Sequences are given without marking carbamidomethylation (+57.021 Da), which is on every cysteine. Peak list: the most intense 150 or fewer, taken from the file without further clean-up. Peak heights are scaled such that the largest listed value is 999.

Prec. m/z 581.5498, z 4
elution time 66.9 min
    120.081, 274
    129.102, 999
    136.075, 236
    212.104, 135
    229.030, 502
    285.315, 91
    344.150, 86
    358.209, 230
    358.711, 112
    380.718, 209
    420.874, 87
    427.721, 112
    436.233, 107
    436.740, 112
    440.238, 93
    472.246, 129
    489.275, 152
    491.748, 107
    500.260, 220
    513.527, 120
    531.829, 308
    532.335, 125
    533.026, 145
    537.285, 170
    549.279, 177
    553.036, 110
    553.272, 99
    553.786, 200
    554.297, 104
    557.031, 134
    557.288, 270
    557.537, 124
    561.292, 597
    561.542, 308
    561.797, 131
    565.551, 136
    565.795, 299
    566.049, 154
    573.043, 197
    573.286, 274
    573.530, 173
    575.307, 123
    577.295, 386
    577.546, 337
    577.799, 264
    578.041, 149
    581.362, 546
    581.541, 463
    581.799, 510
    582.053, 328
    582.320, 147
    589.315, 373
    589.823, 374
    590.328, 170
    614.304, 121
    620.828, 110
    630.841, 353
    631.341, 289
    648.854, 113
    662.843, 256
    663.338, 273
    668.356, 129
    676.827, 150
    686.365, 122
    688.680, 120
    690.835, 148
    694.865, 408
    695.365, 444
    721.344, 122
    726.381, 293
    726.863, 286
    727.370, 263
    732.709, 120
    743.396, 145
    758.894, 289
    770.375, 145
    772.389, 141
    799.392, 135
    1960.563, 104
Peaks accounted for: 489.275: y8^2, 589.315: y10^2 +AE, 662.843: y11^2 +M[+15.9949], 726.863: y12^2 +Q, 743.396: b6, 436.233: b7^2 +Q, 500.260: b8^2 +Q, 694.865: y12-CH4SO^2, 726.381: b6-NH3, 427.721: b7-NH3^2, 491.748: b8-NH3^2, 565.551: parent-CH4SO^4, 577.295: parent-NH3^4, 120.081: Imm-F, 577.546: parent-NH3^4 13C, 577.799: parent-NH3^4 13C2, 589.823: y10^2 13C, 590.328: y10^2 13C2, 695.365: y12-CH4SO^2 13C, 727.370: y12^2 13C
Matches:
  KERESLQQM[+15.9949]AEVTREGFRL: 90%
Modified residues: oxidation on M9 | Elemental formula: C97H163N31O33S | Calculated monoisotopic mass: 2322.1750 Da | Error: -2.1 ppm | Intensity explained: 29% | Backbone bonds with an ion: 5 of 18 | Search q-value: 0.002 | Protein match: Glucosidase 2 subunit beta (PRKCSH, P14314) | Location: 122-140 | Taxon: Homo sapiens | Observed mass: 2322.170 Da | Order taken from the database: K1-L6, A10-E11, V12-L19

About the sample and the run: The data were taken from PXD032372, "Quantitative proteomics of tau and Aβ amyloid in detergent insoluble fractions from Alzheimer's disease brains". This one is from Homo sapiens. The sample: material: frontal cortex; clinical group: Alzheimer's disease. The protease used was Lys-N. Instrument: Orbitrap Eclipse, HCD.